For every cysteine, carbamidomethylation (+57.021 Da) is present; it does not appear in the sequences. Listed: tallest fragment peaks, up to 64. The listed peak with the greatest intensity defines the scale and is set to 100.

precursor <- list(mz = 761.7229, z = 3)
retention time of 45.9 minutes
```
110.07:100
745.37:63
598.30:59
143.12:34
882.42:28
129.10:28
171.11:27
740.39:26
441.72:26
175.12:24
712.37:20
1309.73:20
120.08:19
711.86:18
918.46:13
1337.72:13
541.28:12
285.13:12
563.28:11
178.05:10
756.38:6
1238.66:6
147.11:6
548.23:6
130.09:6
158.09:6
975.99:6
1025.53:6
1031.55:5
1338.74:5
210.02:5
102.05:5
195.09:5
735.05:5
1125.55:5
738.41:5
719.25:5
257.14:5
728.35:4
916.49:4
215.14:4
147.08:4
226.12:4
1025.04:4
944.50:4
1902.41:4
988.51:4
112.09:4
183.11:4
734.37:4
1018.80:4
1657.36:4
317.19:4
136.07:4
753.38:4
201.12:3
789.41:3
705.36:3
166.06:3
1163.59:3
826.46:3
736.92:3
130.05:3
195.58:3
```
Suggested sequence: AVVTM[Oxidation]RELLESGVHFGHQTR
Certainty: very likely, 90%
Modified residues: oxidation on M5 | Calculated monoisotopic mass: 2282.1590 Da | Precursor error: -5.3 ppm | Share of listed intensity explained: 65% | Bonds covered: 8 of 19 | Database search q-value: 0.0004 | From protein: Small ribosomal subunit protein uS2 (rpsB, O31212) | Neutral mass: 2282.147 Da | Stretches of unproven order: A1-V2, V3-L8, L9-E10, S11-V13, H17-T19
Peak assignments:
y1+ +R: 175.12
y4+ +HQT: 541.28
y5+ +G: 598.30
y6+ +F: 745.37
y7+ +H: 882.42
y7++: 441.72
y10+ +SGV: 1125.55
y10++: 563.28
b2+ +AV: 171.11
b8+: 916.49
y1-NH3+: 158.09
y6-NH3+: 728.35
b12-CH4SO+: 1238.66
a2+: 143.12
precursor-CH4SO+++: 740.39
int. VT-H2O: 183.11
int. GH: 195.09
int. VT: 201.12
int. HF-CO: 257.14
int. HF: 285.13
E immonium: 102.05
H immonium: 110.07
R-NH3 immonium: 112.09
F immonium: 120.08

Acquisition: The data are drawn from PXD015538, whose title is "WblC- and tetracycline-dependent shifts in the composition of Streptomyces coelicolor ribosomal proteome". Sample organism: Streptomyces coelicolor A3(2). The sample: strain: A3(2); material: 70S ribosome fraction; genotype: wblC deletion mutant; treatment: tetracycline; dose: 0.25 µg/ml; time: 2 h. Protease: trypsin. The instrument was Q Exactive, and the fragmentation method was HCD.